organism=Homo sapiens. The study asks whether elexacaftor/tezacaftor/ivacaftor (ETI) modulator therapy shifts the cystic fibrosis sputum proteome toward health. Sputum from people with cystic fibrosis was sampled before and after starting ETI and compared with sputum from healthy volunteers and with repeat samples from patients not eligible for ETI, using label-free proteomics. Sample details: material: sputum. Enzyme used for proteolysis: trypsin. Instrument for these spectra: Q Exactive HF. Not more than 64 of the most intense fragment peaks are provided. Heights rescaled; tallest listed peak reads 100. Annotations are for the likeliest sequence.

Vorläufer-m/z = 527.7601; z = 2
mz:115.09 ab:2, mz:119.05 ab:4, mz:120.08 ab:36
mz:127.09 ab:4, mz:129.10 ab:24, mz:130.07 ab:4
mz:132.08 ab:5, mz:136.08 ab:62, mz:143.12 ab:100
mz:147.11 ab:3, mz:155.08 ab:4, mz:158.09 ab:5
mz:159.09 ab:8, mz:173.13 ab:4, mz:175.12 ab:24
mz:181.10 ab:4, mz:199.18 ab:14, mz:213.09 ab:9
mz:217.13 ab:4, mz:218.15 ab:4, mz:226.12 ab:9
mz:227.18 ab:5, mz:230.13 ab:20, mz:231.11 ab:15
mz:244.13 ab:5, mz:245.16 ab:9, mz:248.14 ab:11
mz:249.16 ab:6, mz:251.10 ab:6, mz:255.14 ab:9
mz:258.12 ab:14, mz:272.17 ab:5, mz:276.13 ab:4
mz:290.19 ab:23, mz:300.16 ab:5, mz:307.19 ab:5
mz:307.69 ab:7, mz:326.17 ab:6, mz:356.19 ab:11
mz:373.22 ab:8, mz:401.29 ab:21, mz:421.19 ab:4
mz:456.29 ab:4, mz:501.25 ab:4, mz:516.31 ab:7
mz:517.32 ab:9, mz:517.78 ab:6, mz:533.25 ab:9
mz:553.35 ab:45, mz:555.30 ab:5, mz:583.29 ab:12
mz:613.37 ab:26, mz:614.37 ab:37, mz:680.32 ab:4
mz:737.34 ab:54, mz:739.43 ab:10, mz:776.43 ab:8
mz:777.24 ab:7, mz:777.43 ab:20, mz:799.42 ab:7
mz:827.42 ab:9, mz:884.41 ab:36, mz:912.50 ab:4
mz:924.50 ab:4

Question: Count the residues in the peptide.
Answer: Its length is 8 residues.

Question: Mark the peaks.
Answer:
* 175.12 = y1 +R
* 373.22 = y3 +PT
* 533.25 = y4 +C[+57.0215]
* 680.32 = y5 +F
* 737.34 = y6 +G
* 884.41 = y7 +F
* 158.09 = y1-NH3
* 356.19 = y3-NH3
* 258.12 = y4-H2O^2+
* 143.12 = a1
* 290.19 = a2
* 120.08 = immonium F

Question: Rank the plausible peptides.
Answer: {"[+57.0215]-LFGFC[+57.0215]PTR": "85%"}

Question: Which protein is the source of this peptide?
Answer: Matrix metalloproteinase-9 (MMP9, P14780), residues 325 to 332.

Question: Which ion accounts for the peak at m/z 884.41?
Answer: What appears at m/z 884.41 is y7, namely the last 7 residues (FGFCPTR), charge 1+.

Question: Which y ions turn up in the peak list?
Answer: y1, y3, y4, y5, y6 and y7.

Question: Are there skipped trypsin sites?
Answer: Missed cleavages: none.